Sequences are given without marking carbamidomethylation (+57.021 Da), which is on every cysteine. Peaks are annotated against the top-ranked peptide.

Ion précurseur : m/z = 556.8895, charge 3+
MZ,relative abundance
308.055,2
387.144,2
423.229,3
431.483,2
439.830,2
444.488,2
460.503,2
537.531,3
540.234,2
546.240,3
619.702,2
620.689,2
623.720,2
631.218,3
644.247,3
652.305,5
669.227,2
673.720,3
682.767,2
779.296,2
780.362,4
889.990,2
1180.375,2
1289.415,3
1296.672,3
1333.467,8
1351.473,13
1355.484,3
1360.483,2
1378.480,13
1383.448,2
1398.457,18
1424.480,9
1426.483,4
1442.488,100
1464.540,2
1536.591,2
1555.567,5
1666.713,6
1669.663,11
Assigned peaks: none made
Possible identities: unidentified
Measured neutral mass: 1667.647 Da

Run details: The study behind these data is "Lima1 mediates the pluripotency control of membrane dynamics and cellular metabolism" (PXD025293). Sample origin: Mus musculus. Sample conditions: treatment: proximity-dependent biotinylation of Lima1 interactors; extract: anti-biotin antibody enrichment of biotinylated peptides. Protein digestion was performed with trypsin. The mass spectrometer used for acquisition was timsTOF Pro. These are deconvoluted peaks, so an ion of higher charge, the precursor included, can appear at its 1+ m/z.